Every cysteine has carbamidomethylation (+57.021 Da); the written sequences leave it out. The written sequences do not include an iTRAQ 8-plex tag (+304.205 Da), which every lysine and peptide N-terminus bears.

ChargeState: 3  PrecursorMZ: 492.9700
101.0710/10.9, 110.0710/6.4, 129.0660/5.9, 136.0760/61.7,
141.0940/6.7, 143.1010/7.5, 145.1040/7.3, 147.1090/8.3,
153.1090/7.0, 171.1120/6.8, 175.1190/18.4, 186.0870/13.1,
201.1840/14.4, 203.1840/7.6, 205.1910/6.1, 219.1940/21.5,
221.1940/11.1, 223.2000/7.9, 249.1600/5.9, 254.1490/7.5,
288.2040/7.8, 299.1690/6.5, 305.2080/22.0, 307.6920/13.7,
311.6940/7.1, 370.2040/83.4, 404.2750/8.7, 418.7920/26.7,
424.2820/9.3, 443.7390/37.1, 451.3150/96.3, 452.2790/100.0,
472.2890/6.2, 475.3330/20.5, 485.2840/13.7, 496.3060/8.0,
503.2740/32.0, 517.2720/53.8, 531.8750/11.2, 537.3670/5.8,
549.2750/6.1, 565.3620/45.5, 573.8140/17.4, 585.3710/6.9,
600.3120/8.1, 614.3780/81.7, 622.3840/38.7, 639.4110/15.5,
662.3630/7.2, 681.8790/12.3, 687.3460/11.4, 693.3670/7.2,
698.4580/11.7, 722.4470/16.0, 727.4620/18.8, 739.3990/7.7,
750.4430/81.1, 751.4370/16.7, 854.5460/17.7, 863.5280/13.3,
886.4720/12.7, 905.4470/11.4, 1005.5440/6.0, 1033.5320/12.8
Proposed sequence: FIGQLYK
Match probability: 0.99
Next best: n/a
Molecular formula: C57[13C]14H113N15[15N]2O16; Precursor error: -5.4 ppm; Share of listed intensity explained: 48%; Protein: MI domain-containing protein (PHATRDRAFT_47943, B7G5G1); Residues: 739-745; Organism: Phaeodactylum tricornutum; Order taken from the database: none
Identified fragments: 101.0710 = immonium Q; 136.0760 = immonium Y; 171.1120 = int(IG); 186.0870 = int(GQ); 299.1690 = int(IGQ); 307.6920 = y2 2+; 424.2820 = a1; 451.3150 = y1; 452.2790 = b1; 537.3670 = a2; 565.3620 = b2; 614.3780 = y2; 622.3840 = b3; 722.4470 = a4; 727.4620 = y3; 750.4430 = b4; 863.5280 = b5

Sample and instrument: The sample was taken from Phaeodactylum tricornutum. Sample conditions: material: cells. Proteins were cut into peptides with trypsin. Acquired on LTQ Orbitrap Velos.